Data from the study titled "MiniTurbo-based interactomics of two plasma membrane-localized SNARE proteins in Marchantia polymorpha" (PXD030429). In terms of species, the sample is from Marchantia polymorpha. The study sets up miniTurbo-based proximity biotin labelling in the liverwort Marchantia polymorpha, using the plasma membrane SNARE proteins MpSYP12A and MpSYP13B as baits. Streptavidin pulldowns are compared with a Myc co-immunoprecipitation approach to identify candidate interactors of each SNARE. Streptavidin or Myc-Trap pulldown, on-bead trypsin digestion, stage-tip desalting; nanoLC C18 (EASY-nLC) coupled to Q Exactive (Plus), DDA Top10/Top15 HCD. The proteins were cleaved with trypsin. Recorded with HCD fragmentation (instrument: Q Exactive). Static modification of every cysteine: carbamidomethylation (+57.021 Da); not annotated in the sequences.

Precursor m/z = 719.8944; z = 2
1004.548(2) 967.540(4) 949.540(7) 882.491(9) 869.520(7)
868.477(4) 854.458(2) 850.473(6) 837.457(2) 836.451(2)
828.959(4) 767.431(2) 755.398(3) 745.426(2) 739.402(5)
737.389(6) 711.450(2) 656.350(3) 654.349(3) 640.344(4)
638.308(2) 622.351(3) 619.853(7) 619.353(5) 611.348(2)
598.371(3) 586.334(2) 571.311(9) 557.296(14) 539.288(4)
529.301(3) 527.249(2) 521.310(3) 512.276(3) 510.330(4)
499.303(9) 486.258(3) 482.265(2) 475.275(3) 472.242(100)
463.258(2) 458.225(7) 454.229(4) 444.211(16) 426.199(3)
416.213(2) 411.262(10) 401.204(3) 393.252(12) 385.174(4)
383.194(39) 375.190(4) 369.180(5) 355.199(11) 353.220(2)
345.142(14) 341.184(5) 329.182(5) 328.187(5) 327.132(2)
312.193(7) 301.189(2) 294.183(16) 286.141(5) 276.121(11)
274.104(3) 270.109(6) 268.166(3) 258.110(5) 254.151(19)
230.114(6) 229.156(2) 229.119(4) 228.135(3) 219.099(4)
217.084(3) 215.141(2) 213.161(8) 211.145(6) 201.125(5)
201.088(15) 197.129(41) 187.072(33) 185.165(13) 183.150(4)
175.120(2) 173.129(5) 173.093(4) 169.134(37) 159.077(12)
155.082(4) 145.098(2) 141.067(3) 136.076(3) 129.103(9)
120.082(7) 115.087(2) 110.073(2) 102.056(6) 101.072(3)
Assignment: VIDTGAPLTVPVGEA (near certain, 99%)
Modified residues: none
Molecular formula: C64H107N15O22
Calculated monoisotopic mass: 1437.7715 Da
Precursor error: +1.9 ppm
Share of listed intensity explained: 49%
Cleavages seen: 11 of 14
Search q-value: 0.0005
Order not fixed by the main ion series: V1-I2, T4-G5, E14-A15
Marked peaks: 102.056 is immonium E; 185.165 is a2; 201.088 is y2-H2O; 213.161 is b2; 219.099 is y2; 230.114 is internal TGA; 254.151 is internal PVG; 258.110 is y3-H2O; 274.104 is internal DTG; 276.121 is y3; 286.141 is internal VGE; 294.183 is internal PLT-H2O; 312.193 is internal PLT; 328.187 is b3; 345.142 is internal DTGA; 353.220 is internal VPVG; 375.190 is y4; 383.194 is internal PVGE; 411.262 is internal PLTV; 454.229 is y5-H2O; 472.242 is y5; 486.258 is b5; 529.301 is a6; 539.288 is b6-H2O; 557.296 is b6; 571.311 is y6; 654.349 is b7; 767.431 is b8; 850.473 is b9-H2O; 868.477 is b9; 882.491 is y9; 949.540 is b10-H2O; 967.540 is b10